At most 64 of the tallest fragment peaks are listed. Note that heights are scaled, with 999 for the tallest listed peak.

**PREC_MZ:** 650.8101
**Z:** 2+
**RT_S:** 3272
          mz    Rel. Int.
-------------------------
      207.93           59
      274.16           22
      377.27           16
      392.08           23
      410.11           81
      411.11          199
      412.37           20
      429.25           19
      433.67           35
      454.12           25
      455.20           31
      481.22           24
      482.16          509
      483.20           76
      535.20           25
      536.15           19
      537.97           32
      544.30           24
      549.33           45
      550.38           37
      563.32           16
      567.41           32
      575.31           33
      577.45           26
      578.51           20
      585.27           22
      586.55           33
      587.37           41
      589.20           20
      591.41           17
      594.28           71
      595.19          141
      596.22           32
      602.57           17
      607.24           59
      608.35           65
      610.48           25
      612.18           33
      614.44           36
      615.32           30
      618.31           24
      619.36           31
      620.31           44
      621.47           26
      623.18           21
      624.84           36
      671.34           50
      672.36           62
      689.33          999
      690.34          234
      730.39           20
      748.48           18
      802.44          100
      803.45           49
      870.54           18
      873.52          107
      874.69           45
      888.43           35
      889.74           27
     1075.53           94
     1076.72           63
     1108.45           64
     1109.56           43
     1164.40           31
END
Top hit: QPSDALPTNSDR
Confidence: 90%
Calculated monoisotopic mass: 1299.6055 Da
Explained intensity: 71%
Cleavages seen: 5 of 11
Stretches of unproven order: Q1-P2, S3-D4, P7-N9, S10-R12
Peak annotations:
y3: 377.27
b4-H2O: 410.11
b4-NH3: 411.11
b5-H2O: 481.22
b5-NH3: 482.16
b5-NH3 isotope: 483.20
y5-NH3: 575.31
b6-H2O: 594.28
b6-NH3: 595.19
b6-NH3 isotope: 596.22
b6: 612.18
y6-H2O: 671.34
y6-NH3: 672.36
y6: 689.33
y6 isotope: 690.34
y7: 802.44
y7 isotope: 803.45
y8: 873.52
y8 isotope: 874.69
y10: 1075.53
y10 isotope: 1076.72
b11-H2O: 1108.45

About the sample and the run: Organisms in this study: Triticum aestivum and [Pennisetum] glaucum subsp. monodii. Conditions of this sample: extract: total protein, SDS-PAGE pre-fractionated, in-gel tryptic digest. The protease here was trypsin. Note that the data were acquired on LTQ Orbitrap Elite with CID fragmentation. Expect fragment mass errors of up to 0.5 m/z.